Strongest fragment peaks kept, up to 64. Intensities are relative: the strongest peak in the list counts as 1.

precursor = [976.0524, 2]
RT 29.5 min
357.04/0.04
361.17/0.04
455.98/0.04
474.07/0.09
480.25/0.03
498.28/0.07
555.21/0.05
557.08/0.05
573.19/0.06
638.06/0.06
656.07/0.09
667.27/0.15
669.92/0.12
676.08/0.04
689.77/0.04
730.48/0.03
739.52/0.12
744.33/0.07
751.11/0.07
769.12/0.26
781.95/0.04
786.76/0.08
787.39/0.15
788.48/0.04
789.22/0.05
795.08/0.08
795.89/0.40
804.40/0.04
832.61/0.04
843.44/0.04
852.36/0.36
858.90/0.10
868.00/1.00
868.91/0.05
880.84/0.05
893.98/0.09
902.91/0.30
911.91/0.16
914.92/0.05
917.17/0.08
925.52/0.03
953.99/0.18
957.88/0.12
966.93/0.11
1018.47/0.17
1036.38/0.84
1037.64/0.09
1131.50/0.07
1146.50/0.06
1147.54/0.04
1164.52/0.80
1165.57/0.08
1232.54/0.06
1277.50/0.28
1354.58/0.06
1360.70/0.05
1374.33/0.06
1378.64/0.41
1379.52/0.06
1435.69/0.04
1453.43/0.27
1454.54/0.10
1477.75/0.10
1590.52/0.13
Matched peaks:
mz,ion
361.17,y3 +LTK
498.28,y4 +H
1036.38,y9
1164.52,y10 +K
1277.50,y11 +I
1378.64,y12 +T
689.77,y12 2+
1477.75,y13 +V
739.52,y13 2+
868.00,y16 2+ +AGE
925.52,y17 2+ +D
474.07,b5
573.19,b6 +V
787.39,b8 +TI
1354.58,b13
1453.43,b14 +V
1590.52,b15 +H
795.89,b15 2+
852.36,b16 2+ +L
902.91,b17 2+ +T
480.25,y4-H2O
1018.47,y9-H2O
1146.50,y10-H2O
1360.70,y12-H2O
858.90,y16-H2O 2+
455.98,b5-H2O
555.21,b6-H2O
656.07,b7-H2O
769.12,b8-H2O
1435.69,b14-H2O
966.93,parent-H2O 2+
788.48,b8 M+1
1165.57,y10 M+1
1379.52,y12 M+1
1454.54,b14 M+1
Proposed peptide: TDAGEVTIKPTQLVHLTK 99%
Molecular formula: C86H147N23O28
Precursor error: +6.0 ppm
Intensity explained: 77%
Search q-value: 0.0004
Protein's organism: Trichococcus patagoniensis
Measured neutral mass: 1950.090 Da

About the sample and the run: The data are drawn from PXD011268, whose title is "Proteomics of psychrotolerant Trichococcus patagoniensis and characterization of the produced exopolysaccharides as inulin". The sample is from Trichococcus patagoniensis. Experimental condition: strain: DSM 18806T; material: cells; treatment: growth at 30 °C; extract: French press lysate, in-gel tryptic digest; fraction: gel slice b. Digestion protease: trypsin. Fragmentation: CID; instrument: LTQ Orbitrap. MS2 resolution: low (0.5 m/z tolerance).